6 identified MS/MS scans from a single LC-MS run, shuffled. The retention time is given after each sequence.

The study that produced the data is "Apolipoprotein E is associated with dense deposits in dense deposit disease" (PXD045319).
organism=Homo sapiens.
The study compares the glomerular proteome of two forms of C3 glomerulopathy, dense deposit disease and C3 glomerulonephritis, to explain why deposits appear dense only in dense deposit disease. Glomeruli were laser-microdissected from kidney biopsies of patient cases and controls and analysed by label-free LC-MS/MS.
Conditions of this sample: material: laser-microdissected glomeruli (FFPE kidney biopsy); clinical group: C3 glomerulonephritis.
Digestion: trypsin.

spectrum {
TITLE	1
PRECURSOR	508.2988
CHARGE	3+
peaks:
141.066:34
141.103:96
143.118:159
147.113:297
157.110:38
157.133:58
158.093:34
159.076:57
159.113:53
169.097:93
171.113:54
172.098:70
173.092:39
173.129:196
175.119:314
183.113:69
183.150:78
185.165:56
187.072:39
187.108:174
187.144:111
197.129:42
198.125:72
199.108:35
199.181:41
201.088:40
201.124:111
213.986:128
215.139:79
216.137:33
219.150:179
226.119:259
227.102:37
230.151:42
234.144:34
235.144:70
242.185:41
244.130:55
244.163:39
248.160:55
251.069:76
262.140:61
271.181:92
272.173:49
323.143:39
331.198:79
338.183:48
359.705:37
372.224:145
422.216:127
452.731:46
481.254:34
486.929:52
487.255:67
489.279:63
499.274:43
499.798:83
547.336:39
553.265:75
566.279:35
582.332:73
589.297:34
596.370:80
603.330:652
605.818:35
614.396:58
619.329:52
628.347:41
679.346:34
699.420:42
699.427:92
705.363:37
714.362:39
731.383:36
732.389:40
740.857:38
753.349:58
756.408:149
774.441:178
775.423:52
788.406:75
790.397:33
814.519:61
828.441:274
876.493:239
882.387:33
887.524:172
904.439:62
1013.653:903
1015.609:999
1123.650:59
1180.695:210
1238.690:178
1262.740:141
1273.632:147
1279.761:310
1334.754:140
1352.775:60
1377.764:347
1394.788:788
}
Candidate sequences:
* KDVSGPLRELRPR: 0.99
Matched peaks: {"175.119": "y1 +R", "272.173": "y2 +P", "271.181": "y4^2 +LR", "547.336": "y9^2", "1180.695": "y10 +S", "1279.761": "y11 +V", "1394.788": "y12 +D", "244.130": "b2 +KD", "487.255": "b5 +VSG", "157.110": "y1-H2O", "158.093": "y1-NH3", "582.332": "y10-NH3^2", "1262.740": "y11-NH3", "1377.764": "y12-NH3", "226.119": "b2-H2O", "227.102": "b2-NH3", "216.137": "a2"}
Recorded at 27.1 min

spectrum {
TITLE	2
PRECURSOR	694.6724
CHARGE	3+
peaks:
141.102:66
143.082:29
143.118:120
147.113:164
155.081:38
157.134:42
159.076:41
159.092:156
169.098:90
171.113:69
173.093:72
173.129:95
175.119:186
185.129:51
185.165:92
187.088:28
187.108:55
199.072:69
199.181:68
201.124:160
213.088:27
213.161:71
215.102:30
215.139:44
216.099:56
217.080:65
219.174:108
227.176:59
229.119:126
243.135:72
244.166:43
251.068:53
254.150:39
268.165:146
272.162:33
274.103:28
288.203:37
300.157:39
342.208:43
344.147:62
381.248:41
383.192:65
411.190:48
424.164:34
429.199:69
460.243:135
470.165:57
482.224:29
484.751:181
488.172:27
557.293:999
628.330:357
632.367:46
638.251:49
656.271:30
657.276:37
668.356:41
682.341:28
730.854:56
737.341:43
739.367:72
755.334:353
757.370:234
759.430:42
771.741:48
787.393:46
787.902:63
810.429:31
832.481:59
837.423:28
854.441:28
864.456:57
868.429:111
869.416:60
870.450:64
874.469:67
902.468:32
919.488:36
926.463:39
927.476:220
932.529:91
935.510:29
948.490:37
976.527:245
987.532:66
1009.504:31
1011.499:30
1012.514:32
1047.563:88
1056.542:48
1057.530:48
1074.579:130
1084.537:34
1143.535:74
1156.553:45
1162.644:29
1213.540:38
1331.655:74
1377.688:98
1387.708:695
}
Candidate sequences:
* EGWDPAVLASEGLEAPPSEK: 0.99
Matched peaks: {"147.113": "y1 +K", "460.243": "y4 +PSE", "557.293": "y5 +P", "628.330": "y6 +A", "757.370": "y7 +E", "870.450": "y8 +L", "927.476": "y9 +G", "1056.542": "y10 +E", "1143.535": "y11 +S", "948.490": "y18^2", "488.172": "b4", "656.271": "b6 +PA", "755.334": "b7 +V", "868.429": "b8 +L", "173.093": "y3-H2O^2", "739.367": "y7-H2O", "470.165": "b4-H2O", "638.251": "b6-H2O", "159.076": "a2", "254.150": "internal-LAS-H2O", "268.165": "internal-PAV", "272.162": "internal-LAS", "274.103": "internal-SEG", "300.157": "internal-EGL", "381.248": "internal-PAVL", "383.192": "internal-DPAV", "411.190": "internal-PPSE", "429.199": "internal-EGLE", "159.092": "imm. W"}
Recorded at 66.6 min

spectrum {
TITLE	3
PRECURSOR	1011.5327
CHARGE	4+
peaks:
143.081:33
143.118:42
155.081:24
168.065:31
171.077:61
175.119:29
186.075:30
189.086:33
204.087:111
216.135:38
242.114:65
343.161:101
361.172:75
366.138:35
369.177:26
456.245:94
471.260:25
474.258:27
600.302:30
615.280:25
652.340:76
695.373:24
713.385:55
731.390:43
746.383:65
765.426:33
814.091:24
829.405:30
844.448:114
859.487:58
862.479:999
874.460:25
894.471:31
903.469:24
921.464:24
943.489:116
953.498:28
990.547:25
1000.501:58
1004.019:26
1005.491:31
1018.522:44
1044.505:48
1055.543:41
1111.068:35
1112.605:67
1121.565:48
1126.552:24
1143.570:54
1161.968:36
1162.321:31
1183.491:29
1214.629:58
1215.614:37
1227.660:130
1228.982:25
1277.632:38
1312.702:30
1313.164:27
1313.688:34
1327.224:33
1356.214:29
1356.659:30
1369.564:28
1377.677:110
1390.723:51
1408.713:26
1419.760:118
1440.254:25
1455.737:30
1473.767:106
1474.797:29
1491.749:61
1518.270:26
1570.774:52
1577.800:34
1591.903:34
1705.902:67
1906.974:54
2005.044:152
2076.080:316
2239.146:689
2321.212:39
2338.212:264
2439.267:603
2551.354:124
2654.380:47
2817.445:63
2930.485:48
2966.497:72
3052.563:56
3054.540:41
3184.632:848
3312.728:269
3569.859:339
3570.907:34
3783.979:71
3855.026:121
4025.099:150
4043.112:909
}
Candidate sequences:
* STATISGLKPGVDYTITVYAVTGRGDSPASSKPISINYR: 0.99
Matched peaks: {"175.119": "y1 +R", "652.340": "y5", "765.426": "y6 +I", "862.479": "y7 +P", "1419.760": "y13", "874.460": "y16^2 +RGD", "953.498": "y18^2 +TG", "2005.044": "y19 +V", "2076.080": "y20 +A", "2338.212": "y22 +VY", "2439.267": "y23 +T", "3184.632": "y30", "3312.728": "y31 +K", "3569.859": "y34 +SGL", "3783.979": "y36 +TI", "3855.026": "y37 +A", "189.086": "b2 +ST", "361.172": "b4 +AT", "474.258": "b5 +I", "731.390": "b8 +SGL", "859.487": "b9 +K", "1227.660": "b13", "1390.723": "b14 +Y", "746.383": "b15^2 +T", "1705.902": "b17 +IT", "1356.214": "b27^2", "1440.254": "b29^2 +PA", "2966.497": "b30 +S", "1018.522": "b31^3 +S", "1111.068": "y21-H2O^2", "2321.212": "y22-NH3", "171.077": "b2-H2O", "242.114": "b3-H2O", "343.161": "b4-H2O", "456.245": "b5-H2O", "600.302": "b7-H2O", "713.385": "b8-H2O", "1473.767": "b15-H2O", "844.448": "b17-H2O^2", "894.471": "b18-NH3^2", "1518.270": "b31-H2O^2", "4043.112": "prec", "155.081": "internal-PG", "216.135": "internal-SK", "369.177": "internal-PGVD", "471.260": "internal-PASSK"}
Recorded at 62.2 min

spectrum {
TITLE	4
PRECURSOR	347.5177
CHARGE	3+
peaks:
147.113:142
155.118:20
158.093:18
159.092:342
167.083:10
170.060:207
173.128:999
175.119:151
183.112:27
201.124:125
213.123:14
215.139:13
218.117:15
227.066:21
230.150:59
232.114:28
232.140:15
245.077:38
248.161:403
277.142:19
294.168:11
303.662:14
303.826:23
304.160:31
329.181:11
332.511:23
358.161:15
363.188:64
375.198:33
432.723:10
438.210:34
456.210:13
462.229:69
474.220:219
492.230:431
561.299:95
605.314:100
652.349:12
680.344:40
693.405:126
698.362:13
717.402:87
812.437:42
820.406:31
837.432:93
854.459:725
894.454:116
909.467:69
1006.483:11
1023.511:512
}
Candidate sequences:
* WHRVSAER: 0.99
Matched peaks: {"175.119": "y1 +R", "304.160": "y2 +E", "375.198": "y3 +A", "462.229": "y4 +S", "561.299": "y5 +V", "717.402": "y6 +R", "854.459": "y7 +H", "158.093": "y1-NH3", "837.432": "y7-NH3", "232.114": "b3-NH3^2", "159.092": "imm. W"}
Recorded at 13.4 min

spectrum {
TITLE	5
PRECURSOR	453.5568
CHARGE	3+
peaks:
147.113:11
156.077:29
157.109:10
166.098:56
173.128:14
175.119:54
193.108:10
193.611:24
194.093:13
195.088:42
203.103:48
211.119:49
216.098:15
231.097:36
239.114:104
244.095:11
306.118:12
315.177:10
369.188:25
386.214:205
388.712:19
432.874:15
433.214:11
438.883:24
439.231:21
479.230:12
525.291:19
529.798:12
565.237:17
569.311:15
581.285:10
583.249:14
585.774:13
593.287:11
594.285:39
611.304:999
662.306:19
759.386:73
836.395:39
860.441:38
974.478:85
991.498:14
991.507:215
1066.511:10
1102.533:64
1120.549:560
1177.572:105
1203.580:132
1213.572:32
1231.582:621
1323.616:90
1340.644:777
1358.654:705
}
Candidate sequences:
* HTENTFSRPGGR: 0.99
Matched peaks: {"175.119": "y1 +R", "386.214": "y4 +PGG", "193.611": "y4^2", "315.177": "y6^2 +SR", "388.712": "y7^2 +F", "439.231": "y8^2 +T", "991.507": "y9 +N", "1120.549": "y10 +E", "611.304": "y11^2 +T", "239.114": "b2 +HT", "583.249": "b5 +ENT", "157.109": "y1-H2O", "369.188": "y4-NH3", "525.291": "y5-NH3", "759.386": "y7-NH3", "860.441": "y8-NH3", "974.478": "y9-NH3", "1102.533": "y10-H2O", "1203.580": "y11-H2O", "565.237": "b5-H2O", "211.119": "a2", "1358.654": "prec", "203.103": "internal-TE-CO", "216.098": "internal-NT", "231.097": "internal-TE", "244.095": "internal-EN"}
Recorded at 14.4 min

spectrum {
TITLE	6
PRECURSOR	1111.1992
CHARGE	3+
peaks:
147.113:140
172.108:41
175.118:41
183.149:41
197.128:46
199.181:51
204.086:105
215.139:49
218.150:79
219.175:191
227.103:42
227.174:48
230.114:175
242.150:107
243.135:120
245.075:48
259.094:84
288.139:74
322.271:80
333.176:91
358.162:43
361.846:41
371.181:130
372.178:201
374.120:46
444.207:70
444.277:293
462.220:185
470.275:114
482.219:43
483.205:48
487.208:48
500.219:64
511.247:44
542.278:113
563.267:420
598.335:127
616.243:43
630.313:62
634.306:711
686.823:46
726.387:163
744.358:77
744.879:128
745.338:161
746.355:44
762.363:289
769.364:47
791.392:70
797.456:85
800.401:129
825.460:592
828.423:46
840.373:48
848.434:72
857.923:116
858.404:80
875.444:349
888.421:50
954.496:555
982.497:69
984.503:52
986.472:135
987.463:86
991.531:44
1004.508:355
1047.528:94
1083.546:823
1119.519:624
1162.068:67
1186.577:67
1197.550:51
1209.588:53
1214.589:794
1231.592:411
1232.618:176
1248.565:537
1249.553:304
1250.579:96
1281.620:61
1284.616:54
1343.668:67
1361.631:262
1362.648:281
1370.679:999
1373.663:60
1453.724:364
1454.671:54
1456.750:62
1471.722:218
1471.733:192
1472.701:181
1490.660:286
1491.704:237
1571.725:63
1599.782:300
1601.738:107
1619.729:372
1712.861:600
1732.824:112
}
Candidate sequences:
* RALEQQVEEMRTQLEELEDELQATEDAK: 0.99
Matched peaks: {"147.113": "y1 +K", "218.150": "y2 +A", "333.176": "y3 +D", "462.220": "y4 +E", "563.267": "y5 +T", "634.306": "y6 +A", "762.363": "y7 +Q", "875.444": "y8 +L", "1004.508": "y9 +E", "1119.519": "y10 +D", "1248.565": "y11 +E", "1361.631": "y12 +L", "1490.660": "y13 +E", "1619.729": "y14 +E", "1732.824": "y15 +L", "470.275": "b4", "598.335": "b5 +Q", "726.387": "b6 +Q", "825.460": "b7 +V", "954.496": "b8 +E", "1083.546": "b9 +E", "542.278": "b9^2", "1214.589": "b10 +M", "1370.679": "b11 +R", "1471.733": "b12 +T", "1599.782": "b13 +Q", "800.401": "b13^2", "1712.861": "b14 +L", "444.207": "y4-H2O", "744.358": "y7-H2O", "745.338": "y7-NH3", "858.404": "y8-NH3", "986.472": "y9-H2O", "987.463": "y9-NH3", "1472.701": "y13-H2O", "1601.738": "y14-H2O", "1197.550": "b10-NH3", "1453.724": "b12-H2O", "791.392": "b13-H2O^2", "848.434": "b14-NH3^2", "1491.704": "b25-NH3^2", "215.139": "internal-LE-CO", "230.114": "internal-TQ", "242.150": "internal-QL", "243.135": "internal-LE", "245.075": "internal-ED", "259.094": "internal-EE", "358.162": "internal-VEE", "372.178": "internal-LEE", "374.120": "internal-EDE", "487.208": "internal-ELED"}
Recorded at 86.7 min